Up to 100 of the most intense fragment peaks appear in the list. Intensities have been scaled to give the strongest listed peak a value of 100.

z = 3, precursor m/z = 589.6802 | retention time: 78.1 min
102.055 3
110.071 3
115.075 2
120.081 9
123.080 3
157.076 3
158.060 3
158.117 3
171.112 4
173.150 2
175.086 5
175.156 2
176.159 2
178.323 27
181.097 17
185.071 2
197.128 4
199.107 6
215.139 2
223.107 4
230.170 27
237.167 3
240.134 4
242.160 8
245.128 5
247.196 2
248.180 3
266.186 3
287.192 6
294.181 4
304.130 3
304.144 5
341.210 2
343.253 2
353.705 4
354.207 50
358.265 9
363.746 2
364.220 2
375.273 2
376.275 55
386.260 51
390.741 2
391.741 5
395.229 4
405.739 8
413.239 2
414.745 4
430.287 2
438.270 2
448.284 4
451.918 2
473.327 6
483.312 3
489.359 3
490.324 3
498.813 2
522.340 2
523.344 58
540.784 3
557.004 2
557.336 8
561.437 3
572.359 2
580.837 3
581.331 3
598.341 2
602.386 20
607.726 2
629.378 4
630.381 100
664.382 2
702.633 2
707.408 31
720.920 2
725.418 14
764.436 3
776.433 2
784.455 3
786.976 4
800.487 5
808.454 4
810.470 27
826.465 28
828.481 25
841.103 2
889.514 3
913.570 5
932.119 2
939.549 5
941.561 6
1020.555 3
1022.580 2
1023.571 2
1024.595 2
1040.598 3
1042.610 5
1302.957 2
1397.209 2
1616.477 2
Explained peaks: 630.381 is b4; 523.344 is y2; 376.275 is y1; 386.260 is b2; 707.408 is y3-18; 826.465 is y4; 230.170 is intact tag; 810.470 is b6-18; 828.481 is b6; 602.386 is a4; 181.097 is PT-18 internal; 725.418 is y3; 358.265 is a2; 120.081 is Imm-F; 199.107 is PT internal; 941.561 is b7; 287.192 is b1; 800.487 is a6; 1042.610 is b8; 913.570 is a7; 939.549 is y5; 245.128 is PF internal; 808.454 is y4-18; 171.112 is PT-28 internal; 197.128 is VP internal; 483.312 is b3; 1040.598 is y6; 304.130 is TW(ox) internal; 1023.571 is y6-17; 215.139 is TL internal; 1022.580 is y6-18; 1024.595 is b8-18; 413.239 is PTLT internal
Likeliest peptide: (tmt)-GVPFPTLTW(ox)FK(tmt)
Estimated confidence: high
Lower-ranked matches: -
Modifications: a TMT 6/10/11-plex tag on the N-terminus, oxidation on W9 and a TMT 6/10/11-plex tag on K11
Monoisotopic mass: 1766.0173 Da
Share of listed intensity explained: 67%
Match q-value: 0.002
Protein's organism: Mus musculus
Observed mass: 1766.019 Da
Order taken from the database: none

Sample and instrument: Sample species: Mus musculus. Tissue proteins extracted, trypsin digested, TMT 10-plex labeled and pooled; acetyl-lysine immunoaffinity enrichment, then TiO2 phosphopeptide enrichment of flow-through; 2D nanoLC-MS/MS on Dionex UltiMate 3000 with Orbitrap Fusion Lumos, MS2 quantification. The sample: strain: C57BL/6J; material: quadriceps muscle; extract: TiO2 phosphopeptide enrichment (acetyl-lysine flow-through); sex: female; mixed groups: young, aged, aged + Corylin, pooled reference. Cleavage enzyme: trypsin. MS instrument: Orbitrap Fusion Lumos.